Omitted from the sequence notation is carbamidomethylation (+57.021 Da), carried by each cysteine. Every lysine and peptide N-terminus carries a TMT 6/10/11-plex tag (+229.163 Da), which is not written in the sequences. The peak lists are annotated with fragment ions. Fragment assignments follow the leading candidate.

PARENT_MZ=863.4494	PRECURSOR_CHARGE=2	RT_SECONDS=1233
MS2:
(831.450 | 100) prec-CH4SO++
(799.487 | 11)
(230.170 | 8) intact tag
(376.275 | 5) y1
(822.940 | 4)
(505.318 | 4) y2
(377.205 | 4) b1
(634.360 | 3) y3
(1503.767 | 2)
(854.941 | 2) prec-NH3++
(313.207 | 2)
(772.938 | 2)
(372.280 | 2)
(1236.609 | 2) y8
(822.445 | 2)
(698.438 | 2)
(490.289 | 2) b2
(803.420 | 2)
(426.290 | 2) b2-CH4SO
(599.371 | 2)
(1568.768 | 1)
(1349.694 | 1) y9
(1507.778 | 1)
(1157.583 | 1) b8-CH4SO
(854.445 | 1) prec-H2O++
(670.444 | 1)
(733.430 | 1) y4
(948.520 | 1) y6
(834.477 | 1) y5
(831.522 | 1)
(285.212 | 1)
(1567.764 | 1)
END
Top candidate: M(ox)ICQNTVEEK (confidence 0.99)
PTMs: oxidation on M1
Chemical formula: C66[13C]8H126N16[15N]2O24S2
Bonds covered: 8 of 9
Protein: ATP-dependent helicase (DQK91_13335, A0A6P1ZEV6)
Residues: 1024-1033
Organism: Oceanidesulfovibrio marinus

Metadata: The sample was obtained from Oceanidesulfovibrio marinus. Sample details: run type: fraction series; strain: CS1; material: cells. Digested with trypsin. Instrument: Q Exactive Plus; fragmentation: HCD.